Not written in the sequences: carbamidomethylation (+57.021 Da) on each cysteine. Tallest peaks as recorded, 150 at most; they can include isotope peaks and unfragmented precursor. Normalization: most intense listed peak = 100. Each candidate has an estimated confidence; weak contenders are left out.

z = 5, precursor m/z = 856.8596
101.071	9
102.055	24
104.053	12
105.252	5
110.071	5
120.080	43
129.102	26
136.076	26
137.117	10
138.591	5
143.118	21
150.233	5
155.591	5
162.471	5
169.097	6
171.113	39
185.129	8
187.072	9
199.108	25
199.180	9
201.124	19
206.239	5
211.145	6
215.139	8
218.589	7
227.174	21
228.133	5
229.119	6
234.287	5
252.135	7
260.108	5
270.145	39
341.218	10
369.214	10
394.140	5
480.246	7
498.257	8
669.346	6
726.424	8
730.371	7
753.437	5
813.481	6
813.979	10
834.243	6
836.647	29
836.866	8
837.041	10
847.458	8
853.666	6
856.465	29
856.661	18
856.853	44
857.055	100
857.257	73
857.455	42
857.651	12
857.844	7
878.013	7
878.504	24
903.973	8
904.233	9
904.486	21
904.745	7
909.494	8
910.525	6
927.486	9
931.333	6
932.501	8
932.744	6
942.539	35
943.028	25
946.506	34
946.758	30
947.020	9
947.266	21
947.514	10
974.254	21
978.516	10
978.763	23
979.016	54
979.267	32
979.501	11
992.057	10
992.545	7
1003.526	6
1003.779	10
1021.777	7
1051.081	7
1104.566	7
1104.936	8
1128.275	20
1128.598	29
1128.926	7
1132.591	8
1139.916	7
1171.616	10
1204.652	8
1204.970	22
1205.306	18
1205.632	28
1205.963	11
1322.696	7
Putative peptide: TPAVEGLTEAEEEELRAELTKVEEEIVTLRQVLAAKER at M+1 [40%]; else TPAVEGLTEAEEEELRAELTKVEEEIVTLRQ(+0.98)VLAAKER [20%]
A deamidated peptide is hard to tell from a heavier isotope of the unmodified one.
Precursor neutral mass: 4279.262 Da (M+1 peak)
Peaks accounted for (top candidate):
- 878.01: y(15) 2+
- 942.54: y(16) 2+
- 992.06: y(17) 2+
- 1204.65: y(31) 3+
- 199.11: b(2)
- 270.15: b(3)
- 369.21: b(4)
- 498.26: b(5)
- 252.14: b(3)-H2O
- 480.25: b(5)-H2O
- 171.11: a(2)
- 341.22: a(4)
- 856.66: p 5+
- 101.07: immonium Q
- 102.06: immonium E

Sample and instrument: Taxonomy: Homo sapiens. Sample conditions: strain: MCF-7; material: cell lysate; method: SILAC, Q Exactive; silac pair: MCF-7 vs MCF-7 control. Digestion of the proteins employed trypsin. Fragmentation | HCD.